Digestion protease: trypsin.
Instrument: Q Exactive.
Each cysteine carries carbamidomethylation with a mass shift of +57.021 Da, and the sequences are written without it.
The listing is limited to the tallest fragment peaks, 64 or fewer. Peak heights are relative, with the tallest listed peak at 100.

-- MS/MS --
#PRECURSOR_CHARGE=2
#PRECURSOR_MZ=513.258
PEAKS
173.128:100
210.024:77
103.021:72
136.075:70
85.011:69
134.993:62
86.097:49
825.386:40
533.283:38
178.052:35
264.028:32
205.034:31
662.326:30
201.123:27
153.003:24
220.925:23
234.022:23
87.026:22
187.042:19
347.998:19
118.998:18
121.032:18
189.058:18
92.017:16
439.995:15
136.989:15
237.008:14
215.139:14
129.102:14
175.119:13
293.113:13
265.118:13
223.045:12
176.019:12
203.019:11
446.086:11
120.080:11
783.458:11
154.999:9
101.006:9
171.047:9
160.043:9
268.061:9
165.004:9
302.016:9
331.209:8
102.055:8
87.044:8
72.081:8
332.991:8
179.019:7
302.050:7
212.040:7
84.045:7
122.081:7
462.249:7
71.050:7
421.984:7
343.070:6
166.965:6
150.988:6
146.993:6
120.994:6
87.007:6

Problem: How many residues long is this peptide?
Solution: A total of 9 residues.

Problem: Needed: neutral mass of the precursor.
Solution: Result 1024.501 Da; calc: (m/z − 1.00728) × 2.

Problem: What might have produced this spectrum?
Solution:
1. SLYEAMGVR (99%)

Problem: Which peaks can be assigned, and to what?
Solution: 72.081 = imm(V); 84.045 = imm(E-H2O); 86.097 = imm(L/I); 102.055 = imm(E); 136.075 = imm(Y); 173.128 = a2; 175.119 = y1; 201.123 = b2; 331.209 = y3; 462.249 = y4; 533.283 = y5; 662.326 = y6; 825.386 = y7

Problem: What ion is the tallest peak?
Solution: The m/z 173.128 peak is a2, meaning the first 2 residues (SL), charge 1+, minus CO.

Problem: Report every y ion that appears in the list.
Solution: y1, y3, y4, y5, y6 and y7.

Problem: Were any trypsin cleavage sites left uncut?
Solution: No.